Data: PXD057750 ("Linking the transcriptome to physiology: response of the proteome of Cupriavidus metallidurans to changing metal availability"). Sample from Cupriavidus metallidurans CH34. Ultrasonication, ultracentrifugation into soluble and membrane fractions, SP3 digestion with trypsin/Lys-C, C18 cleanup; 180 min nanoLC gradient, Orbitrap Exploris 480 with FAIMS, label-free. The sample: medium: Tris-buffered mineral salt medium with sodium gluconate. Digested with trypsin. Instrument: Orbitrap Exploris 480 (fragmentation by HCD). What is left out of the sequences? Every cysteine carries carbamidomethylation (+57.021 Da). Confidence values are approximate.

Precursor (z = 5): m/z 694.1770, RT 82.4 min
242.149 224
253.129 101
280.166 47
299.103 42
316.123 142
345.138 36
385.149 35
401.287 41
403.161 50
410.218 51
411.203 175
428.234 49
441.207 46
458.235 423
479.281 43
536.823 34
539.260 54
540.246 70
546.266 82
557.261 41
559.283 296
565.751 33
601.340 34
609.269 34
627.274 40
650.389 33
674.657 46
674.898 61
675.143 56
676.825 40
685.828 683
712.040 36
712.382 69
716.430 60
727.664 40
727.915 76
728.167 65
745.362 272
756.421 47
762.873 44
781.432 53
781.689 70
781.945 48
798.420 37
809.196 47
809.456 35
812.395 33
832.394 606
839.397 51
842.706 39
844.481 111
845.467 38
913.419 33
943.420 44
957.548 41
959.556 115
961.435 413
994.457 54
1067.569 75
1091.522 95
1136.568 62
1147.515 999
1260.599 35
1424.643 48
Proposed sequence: TDQTNPDKRPVILTGDRPTGPLHLGHFVGSLK
Estimated probability: 60%
Fragment matches:
y6+: 650.389
y8+: 844.481
y9+: 957.548
y9++: 479.281
b3+: 345.138
b14-H2O++: 781.432
Probably mixed in: QIWESWTPADR [z=2] - b2+ 242.149, y4+ 458.235, y5+ 559.283, y6+ 745.362, y7+ 832.394, y8+ 961.435, y9+ 1147.515, y10+ 1260.599